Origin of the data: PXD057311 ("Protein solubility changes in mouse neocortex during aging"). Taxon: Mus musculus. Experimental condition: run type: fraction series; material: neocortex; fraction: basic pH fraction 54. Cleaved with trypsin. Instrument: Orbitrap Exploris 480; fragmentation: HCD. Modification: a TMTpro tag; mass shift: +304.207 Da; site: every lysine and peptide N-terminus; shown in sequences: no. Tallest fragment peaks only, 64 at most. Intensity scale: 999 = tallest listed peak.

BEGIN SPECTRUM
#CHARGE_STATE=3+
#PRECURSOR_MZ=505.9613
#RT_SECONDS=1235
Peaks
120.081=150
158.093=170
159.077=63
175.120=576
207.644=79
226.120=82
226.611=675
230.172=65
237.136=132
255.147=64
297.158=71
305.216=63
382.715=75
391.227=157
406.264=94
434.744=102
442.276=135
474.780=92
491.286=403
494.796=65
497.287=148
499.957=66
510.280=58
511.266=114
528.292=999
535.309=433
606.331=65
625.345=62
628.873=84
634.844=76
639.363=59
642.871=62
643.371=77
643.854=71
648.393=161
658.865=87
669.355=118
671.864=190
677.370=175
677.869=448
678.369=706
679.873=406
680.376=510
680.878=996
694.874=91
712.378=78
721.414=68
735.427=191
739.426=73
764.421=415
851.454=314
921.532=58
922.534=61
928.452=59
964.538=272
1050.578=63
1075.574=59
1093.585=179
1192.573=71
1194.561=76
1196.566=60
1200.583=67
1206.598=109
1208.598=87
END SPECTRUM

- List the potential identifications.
  TELSPRPGAAGR (confidence 99%)

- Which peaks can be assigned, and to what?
  158.093: y1-NH3, 175.120: y1, 226.120: int. PGA, 297.158: int. PGAA, 305.216: whole tag, 382.715: y8-NH3^2, 391.227: y8^2, 406.264: b1, 434.744: y9^2, 491.286: y10^2, 494.796: b6^2, 499.957: p-H2O^3, 511.266: y6-NH3, 528.292: y6, 535.309: b2, 642.871: b10^2, 643.371: b10^2 isotope, 648.393: b3, 735.427: b4, 764.421: y8-NH3, 851.454: y9-NH3, 964.538: y10-NH3, 1093.585: y11-NH3

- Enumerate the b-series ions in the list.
  b1, b2, b3, b4, b6 and b10.